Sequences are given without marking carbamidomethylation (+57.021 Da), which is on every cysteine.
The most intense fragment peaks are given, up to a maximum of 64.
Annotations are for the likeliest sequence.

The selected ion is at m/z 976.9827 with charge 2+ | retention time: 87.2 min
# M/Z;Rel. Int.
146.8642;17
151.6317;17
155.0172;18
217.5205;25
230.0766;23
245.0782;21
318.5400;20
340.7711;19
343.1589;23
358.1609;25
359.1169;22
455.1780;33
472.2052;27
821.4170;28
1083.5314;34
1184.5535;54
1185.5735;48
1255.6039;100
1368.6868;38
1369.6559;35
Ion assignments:
- y6, 821.42
- y8 +FD, 1083.53
- y9 +T, 1184.55
- y10 +A, 1255.60
- y11 +L, 1368.69
- b3 +LND, 343.16
- b4 +E, 472.21
- b4-NH3, 455.18
- ND internal, 230.08
- DE internal, 245.08
- DEL internal, 358.16
Putative peptide: LNDELLATFDEEQIFR, probability 0.90
Mods: none
Elemental formula: C87H133N21O30
Mass error: -1.0 ppm
Bonds covered: 7 of 15
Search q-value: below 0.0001
Protein: Glucose-6-phosphate 1-dehydrogenase (zwf, O54537)
Residues: 159-174
Taxon: Streptococcus pneumoniae
Observed mass: 1951.951 Da

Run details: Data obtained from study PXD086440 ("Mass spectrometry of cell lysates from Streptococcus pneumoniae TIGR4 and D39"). Species listed for the study: Streptococcus pneumoniae TIGR4 and Streptococcus pneumoniae D39. Sample conditions: strain: TIGR4; genotype: wild type; material: cell lysate; extract: size-exclusion fractions 4-5, >10 kDa, SDS-PAGE band. The enzyme used for digestion was trypsin. The peptides were measured on Q Exactive HF.